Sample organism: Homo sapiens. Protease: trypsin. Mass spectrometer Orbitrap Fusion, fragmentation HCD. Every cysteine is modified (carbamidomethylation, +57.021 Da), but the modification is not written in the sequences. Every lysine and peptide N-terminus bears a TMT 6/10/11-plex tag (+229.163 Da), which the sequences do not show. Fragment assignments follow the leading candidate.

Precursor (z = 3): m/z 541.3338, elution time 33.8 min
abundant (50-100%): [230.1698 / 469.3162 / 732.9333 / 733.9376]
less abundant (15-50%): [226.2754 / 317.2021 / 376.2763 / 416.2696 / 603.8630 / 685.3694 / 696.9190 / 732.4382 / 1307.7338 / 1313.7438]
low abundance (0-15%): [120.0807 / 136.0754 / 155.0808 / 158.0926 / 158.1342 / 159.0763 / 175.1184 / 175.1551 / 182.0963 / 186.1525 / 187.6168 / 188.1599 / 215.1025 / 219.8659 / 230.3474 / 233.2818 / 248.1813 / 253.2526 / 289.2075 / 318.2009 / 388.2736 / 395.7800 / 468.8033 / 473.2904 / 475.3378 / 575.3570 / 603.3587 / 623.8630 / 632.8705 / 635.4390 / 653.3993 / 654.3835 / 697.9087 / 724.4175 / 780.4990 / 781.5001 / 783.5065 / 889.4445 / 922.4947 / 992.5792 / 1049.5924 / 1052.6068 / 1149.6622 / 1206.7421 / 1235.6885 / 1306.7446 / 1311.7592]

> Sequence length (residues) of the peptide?
The peptide is 9 residues long.

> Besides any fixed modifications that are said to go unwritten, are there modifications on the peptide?
None to report.

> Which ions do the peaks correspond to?
376.2763 y1, 395.7800 y3(2+), 469.3162 y4(2+), 575.3570 y6(2+), 603.8630 y7(2+), 653.3993 y8(2+), 317.2021 b1, 416.2696 b2, 473.2904 b3, 685.3694 b5, 623.8630 b8(2+), 289.2075 a1, 388.2736 a2, 120.0807 Imm-F, 230.1698 cleaved tag

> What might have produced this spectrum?
1) SVGPDFGKK | 99%

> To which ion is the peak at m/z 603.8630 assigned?
At m/z 603.8630: y7(2+), corresponding to the last 7 residues (GPDFGKK), charge 2+.